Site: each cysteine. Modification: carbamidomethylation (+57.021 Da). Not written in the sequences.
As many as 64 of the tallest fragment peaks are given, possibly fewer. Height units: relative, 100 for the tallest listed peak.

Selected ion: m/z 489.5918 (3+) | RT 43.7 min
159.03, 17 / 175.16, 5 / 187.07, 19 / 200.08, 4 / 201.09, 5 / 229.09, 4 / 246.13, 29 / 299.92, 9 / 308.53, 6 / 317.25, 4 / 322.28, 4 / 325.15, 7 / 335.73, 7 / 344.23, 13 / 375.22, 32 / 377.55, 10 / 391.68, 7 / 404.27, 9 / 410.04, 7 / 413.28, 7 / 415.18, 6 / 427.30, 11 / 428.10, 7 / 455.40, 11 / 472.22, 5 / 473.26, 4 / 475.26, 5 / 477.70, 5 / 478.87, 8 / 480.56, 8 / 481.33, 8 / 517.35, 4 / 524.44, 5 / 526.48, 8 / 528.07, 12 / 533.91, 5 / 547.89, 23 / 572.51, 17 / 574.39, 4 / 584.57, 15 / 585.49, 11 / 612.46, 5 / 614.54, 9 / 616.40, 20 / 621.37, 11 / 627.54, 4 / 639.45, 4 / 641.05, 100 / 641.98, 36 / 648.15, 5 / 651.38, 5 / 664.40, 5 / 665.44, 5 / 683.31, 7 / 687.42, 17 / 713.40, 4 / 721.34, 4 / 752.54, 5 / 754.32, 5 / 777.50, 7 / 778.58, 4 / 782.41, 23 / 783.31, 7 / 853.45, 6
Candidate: SVLDAADVHALAER
Estimated confidence: very likely
Modifications: none
Molecular formula: C62H103N19O22
Calculated mass: 1465.7525 Da
Explained intensity: 30%
Cleavages seen: 5 of 13
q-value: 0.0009
From protein: Exopolyphosphatase (H641_09225, U1GE34)
Location: 237-250
Species: Cutibacterium granulosum
Order not fixed by the main ion series: S1-V2, A5-L11, A12-E13
Fragment matches:
159.03 → a2
175.16 → y1
187.07 → b2
299.92 → b3
375.22 → y3
415.18 → b4
584.57 → y11++
641.05 → y12++

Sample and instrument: Species of origin: Cutibacterium granulosum DSM 20700. The enzyme used for digestion was trypsin. MS instrument: Orbitrap Fusion Lumos | fragmentation: CID. Expect fragment mass errors of up to 0.5 m/z.